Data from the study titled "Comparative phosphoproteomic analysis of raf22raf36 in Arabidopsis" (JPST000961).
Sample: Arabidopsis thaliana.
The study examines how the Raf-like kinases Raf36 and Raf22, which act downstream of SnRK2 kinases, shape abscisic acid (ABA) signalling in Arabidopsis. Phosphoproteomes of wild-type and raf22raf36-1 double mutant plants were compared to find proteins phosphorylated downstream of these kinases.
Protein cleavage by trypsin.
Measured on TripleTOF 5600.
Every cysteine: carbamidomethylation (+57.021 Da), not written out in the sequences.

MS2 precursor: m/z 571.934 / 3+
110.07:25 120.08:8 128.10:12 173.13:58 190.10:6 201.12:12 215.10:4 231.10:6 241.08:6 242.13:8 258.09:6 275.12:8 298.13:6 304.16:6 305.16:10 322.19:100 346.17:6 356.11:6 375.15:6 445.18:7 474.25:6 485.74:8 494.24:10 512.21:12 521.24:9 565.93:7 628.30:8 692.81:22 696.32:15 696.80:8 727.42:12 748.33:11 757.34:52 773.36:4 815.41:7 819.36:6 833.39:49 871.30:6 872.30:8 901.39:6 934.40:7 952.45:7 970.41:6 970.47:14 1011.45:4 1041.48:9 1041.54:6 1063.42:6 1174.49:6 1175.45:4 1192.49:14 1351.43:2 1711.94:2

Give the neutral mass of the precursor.
1712.780 Da, obtained as 3 × (m/z − 1.00728).

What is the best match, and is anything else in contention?
SLEEDVAHHTTGDFR
Conf.: confident
Next best: none close

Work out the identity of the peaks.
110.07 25 Imm-H
120.08 8 Imm-F
128.10 12 n/a
173.13 58 a2
190.10 6 n/a
201.12 12 b2
215.10 4 n/a
231.10 6 n/a
241.08 6 n/a
242.13 8 n/a
258.09 6 n/a
275.12 8 internal HH
298.13 6 n/a
304.16 6 n/a
305.16 10 y2-NH3
322.19 100 y2
346.17 6 n/a
356.11 6 n/a
375.15 6 n/a
445.18 7 n/a
474.25 6 n/a
485.74 8 y8++
494.24 10 y4
512.21 12 n/a
521.24 9 y9++
565.93 7 prec-H2O+++
628.30 8 y11++
692.81 22 y12++
696.32 15 n/a
696.80 8 b13++
727.42 12 n/a
748.33 11 y13-H2O++
757.34 52 y13++
773.36 4 n/a
815.41 7 n/a
819.36 6 n/a
833.39 49 y7
871.30 6 n/a
872.30 8 n/a
901.39 6 n/a
934.40 7 n/a
952.45 7 y8-H2O
970.41 6 n/a
970.47 14 n/a
1011.45 4 n/a
1041.48 9 y9
1041.54 6 n/a
1063.42 6 n/a
1174.49 6 n/a
1175.45 4 n/a
1192.49 14 n/a
1351.43 2 n/a
1711.94 2 n/a

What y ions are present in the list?
y2, y4, y7, y8, y9, y11, y12 and y13.

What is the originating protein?
Annexin D1 (ANN1, Q9SYT0), residues 132 to 146.

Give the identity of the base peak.
For m/z 322.19, the assignment is y2: the last 2 residues (FR), charge 1+.

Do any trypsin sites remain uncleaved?
Missed sites: 0.